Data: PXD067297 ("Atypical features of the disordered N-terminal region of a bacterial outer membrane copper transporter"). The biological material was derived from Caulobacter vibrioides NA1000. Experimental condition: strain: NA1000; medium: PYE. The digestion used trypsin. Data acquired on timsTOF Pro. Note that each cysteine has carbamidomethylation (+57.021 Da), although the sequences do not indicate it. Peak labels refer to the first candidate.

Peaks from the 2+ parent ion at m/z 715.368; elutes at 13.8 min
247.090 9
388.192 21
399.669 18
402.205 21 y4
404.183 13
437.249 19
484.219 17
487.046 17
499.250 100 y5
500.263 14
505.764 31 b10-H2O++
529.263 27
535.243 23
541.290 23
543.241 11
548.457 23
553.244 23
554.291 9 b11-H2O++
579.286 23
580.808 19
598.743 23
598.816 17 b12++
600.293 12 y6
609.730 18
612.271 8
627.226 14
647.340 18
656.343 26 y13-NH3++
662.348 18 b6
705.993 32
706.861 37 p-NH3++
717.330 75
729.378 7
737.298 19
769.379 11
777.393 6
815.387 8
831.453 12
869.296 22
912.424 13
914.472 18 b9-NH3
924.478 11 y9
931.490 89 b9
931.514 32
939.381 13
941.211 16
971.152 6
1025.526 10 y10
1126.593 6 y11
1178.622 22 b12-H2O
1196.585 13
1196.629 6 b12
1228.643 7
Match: TTTTTRPATPPANT
Estimated confidence: very high, 99%
Competing matches: none close
Elemental formula: C59H100N18O23
Share of listed intensity explained: 39%
Bonds covered: 8 of 13
Protein match: Cell division protein DipM (dipM, A0A0H3C9Q9)
Residues the ladder does not order: P7-A8, P11-A12, N13-T14